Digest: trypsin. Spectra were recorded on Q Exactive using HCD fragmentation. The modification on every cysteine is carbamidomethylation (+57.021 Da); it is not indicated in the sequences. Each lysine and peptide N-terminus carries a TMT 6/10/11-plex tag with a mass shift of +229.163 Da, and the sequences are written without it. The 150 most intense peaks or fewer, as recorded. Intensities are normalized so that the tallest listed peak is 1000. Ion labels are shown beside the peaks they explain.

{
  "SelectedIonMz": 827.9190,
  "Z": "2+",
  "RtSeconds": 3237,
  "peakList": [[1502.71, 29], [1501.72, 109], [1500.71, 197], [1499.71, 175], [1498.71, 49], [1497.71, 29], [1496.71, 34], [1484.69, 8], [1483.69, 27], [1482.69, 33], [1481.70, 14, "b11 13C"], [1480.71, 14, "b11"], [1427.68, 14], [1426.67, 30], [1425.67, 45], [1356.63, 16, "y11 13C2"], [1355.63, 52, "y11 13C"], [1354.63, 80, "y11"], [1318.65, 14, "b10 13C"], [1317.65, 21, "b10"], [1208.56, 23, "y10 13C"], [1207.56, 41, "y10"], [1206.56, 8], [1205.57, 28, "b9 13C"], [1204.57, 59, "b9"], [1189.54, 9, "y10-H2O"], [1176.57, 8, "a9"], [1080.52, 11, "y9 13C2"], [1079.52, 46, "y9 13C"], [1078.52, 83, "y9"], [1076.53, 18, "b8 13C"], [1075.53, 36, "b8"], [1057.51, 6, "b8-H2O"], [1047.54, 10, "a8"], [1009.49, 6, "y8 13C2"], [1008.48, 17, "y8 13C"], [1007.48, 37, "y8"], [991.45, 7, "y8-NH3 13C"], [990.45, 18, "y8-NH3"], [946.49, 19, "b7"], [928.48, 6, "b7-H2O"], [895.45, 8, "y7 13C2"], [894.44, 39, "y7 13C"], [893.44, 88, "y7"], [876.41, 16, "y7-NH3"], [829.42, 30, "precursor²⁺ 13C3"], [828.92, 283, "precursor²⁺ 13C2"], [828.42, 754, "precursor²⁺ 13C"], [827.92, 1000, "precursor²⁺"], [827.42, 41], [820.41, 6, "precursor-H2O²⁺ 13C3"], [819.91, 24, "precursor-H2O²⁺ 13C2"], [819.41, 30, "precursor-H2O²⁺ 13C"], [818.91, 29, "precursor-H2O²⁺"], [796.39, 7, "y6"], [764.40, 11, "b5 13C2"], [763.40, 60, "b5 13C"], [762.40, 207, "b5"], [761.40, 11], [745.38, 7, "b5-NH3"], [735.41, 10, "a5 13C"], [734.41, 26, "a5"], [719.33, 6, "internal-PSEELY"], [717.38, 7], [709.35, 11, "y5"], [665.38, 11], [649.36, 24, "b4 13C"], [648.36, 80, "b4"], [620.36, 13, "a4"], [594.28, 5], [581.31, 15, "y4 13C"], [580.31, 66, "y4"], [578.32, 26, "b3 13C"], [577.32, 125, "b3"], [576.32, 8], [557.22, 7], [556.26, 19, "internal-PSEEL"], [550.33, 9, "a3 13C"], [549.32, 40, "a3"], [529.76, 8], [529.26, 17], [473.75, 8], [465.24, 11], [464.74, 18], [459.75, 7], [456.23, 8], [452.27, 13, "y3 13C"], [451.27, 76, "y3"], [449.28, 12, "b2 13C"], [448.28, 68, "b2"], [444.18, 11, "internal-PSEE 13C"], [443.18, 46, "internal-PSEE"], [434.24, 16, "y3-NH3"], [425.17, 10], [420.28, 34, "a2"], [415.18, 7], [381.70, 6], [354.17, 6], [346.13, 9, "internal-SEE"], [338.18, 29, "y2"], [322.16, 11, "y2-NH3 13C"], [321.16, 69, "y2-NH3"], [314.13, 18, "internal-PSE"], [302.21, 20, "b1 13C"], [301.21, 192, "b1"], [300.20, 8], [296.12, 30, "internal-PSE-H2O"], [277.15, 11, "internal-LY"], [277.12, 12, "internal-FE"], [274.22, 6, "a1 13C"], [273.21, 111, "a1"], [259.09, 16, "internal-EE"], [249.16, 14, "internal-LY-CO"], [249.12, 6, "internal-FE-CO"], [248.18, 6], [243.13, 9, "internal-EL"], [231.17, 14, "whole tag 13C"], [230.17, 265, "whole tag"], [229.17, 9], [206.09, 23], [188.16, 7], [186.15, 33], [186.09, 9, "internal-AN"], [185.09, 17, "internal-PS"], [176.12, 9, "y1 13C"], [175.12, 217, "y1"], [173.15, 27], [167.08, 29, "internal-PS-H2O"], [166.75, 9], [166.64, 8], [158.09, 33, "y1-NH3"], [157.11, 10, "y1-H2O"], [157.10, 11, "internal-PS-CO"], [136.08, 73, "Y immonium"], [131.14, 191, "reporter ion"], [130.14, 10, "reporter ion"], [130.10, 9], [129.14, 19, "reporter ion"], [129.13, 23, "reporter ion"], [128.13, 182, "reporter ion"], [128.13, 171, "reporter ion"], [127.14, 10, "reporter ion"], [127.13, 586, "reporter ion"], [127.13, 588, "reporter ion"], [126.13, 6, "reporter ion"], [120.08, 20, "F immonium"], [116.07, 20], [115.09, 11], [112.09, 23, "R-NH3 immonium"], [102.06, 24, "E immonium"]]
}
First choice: AFEANPSEELYR
Conf.: 99%
Mods: only the fixed ones | Monoisotopic mass: 1653.8201 Da | Intensity explained: 86% | Cleavages seen: 11 of 11 | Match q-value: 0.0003 | Observed mass: 1653.823 Da